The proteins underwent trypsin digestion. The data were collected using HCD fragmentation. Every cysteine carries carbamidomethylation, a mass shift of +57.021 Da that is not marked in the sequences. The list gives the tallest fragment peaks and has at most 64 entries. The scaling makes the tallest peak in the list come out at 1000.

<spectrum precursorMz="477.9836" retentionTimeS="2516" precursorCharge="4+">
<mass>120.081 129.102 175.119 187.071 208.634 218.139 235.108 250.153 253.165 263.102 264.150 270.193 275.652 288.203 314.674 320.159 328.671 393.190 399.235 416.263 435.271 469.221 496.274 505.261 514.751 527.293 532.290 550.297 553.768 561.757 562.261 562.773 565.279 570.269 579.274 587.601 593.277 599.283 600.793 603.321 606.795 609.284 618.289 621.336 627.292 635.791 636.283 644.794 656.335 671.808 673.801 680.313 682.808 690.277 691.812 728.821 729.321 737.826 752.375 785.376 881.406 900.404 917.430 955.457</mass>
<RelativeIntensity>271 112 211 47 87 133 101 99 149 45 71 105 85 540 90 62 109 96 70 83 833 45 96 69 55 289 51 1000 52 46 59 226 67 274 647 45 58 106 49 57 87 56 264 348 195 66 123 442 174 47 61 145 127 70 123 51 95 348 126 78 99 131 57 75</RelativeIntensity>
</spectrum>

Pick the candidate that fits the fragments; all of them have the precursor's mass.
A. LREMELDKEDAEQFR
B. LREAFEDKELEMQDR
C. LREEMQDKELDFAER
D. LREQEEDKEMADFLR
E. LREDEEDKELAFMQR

The answer is D. How many b and y ions does each candidate match? 4 for A, 4 for B, 4 for C, 27 for D and 4 for E.

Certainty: 0.99
Ion assignments: 550.297 [y4], 435.271 [y3], 579.274 [b9²⁺], 288.203 [y2], 644.794 [b10²⁺], 621.336 [y5], 737.826 [b12²⁺], 527.293 [b4], 570.269 [b9-H2O²⁺], 120.081 [immonium F], 618.289 [y10-H2O²⁺], 562.773 [y9²⁺], 175.119 [y1], 627.292 [y10²⁺], 656.335 [b5], 253.165 [b2-NH3], 680.313 [b11²⁺], 218.139 [y3²⁺], 900.404 [b7], 682.808 [y11-H2O²⁺], 752.375 [y6], 636.283 [b10-NH3²⁺], 691.812 [y11²⁺], 328.671 [b5²⁺], 599.283 [y14³⁺], 270.193 [b2], 235.108 [int. DF-CO], 393.190 [b6²⁺], 275.652 [y4²⁺], 785.376 [b6], 264.150 [b4²⁺], 399.235 [b3], 505.261 [y8²⁺], 635.791 [b10-H2O²⁺], 320.159 [b5-NH3²⁺], 603.321 [y5-H2O], 514.751 [b8²⁺], 553.768 [y9-H2O²⁺], 532.290 [y4-H2O], 728.821 [b12-H2O²⁺], 187.071 [int. AD], 263.102 [int. DF]